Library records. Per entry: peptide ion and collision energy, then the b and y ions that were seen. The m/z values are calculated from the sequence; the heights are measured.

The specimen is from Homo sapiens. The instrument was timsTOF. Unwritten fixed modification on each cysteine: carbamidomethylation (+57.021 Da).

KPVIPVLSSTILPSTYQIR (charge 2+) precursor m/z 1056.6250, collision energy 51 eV
438.31 78 b4
634.43 59 b6
680.37 87 y5
747.51 42 b7
834.54 21 b8
864.46 35 y7
921.58 54 b9
977.54 38 y8
1191.67 100 y10
1365.74 48 y12

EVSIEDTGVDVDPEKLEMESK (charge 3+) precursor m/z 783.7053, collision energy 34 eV
229.12 100 b2
316.15 49 b3
429.23 64 b4
545.78 49 y9++
558.28 7 b5
623.27 19 y5
652.82 52 y11++
673.30 29 b6
710.34 58 y12++
759.87 62 y13++
788.38 70 y14++
838.91 48 y15++
896.42 50 y16++
960.94 95 y17++
1017.48 40 y18++
1061.00 65 y19++
1090.54 21 y9
1205.57 23 y10
1304.64 48 y11
1419.67 7 y12

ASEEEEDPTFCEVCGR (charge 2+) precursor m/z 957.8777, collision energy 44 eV
392.17 55 y3
417.16 56 b4
546.20 92 b5
620.28 51 y5
780.31 53 y6
790.27 100 b7
927.38 23 y7
1028.43 49 y8
1125.48 21 y9
1240.51 42 y10
1369.55 52 y11

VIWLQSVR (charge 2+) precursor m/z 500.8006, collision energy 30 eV
361.22 32 y3
399.24 21 b3
489.28 45 y4
602.36 100 y5
788.44 89 y6
901.53 19 y7

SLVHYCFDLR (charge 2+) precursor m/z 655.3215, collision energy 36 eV
201.12 56 b2
288.20 46 y2
300.19 50 b3
437.25 34 b4
550.30 57 y4
600.31 37 b5
710.33 46 y5
873.39 100 y6
907.41 12 b7
1010.45 79 y7
1022.44 29 b8
1109.52 28 y8

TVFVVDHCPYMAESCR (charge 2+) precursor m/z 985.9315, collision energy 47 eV
348.19 18 b3
422.18 32 y3
447.26 52 b4
546.33 34 b5
551.22 9 y4
622.26 99 y5
661.36 56 b6
753.30 61 y6
798.41 50 b7
958.45 39 b8
1013.42 100 y8
1173.45 45 y9
1310.51 37 y10

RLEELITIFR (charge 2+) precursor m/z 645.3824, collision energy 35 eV
399.24 100 b3
528.28 54 b4
536.32 55 y4
649.40 60 y5
754.45 64 b6
762.49 31 y6
891.53 47 y7
968.58 66 b8
1020.57 61 y8
1133.66 38 y9

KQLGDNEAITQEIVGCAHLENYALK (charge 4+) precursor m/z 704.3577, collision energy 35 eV
542.29 39 b5
608.34 32 y5
638.31 36 y11++
656.34 26 b6
687.85 9 y12++
737.38 16 y6
744.39 100 y13++
785.38 17 b7
798.92 60 b15++
808.91 72 y14++
850.47 30 y7
856.42 30 b8
878.93 58 b16++
914.45 35 b17++
923.46 32 y16++
969.50 14 b9
1039.52 27 b19++
1070.55 27 b10
1194.58 27 y21++
1275.61 31 y11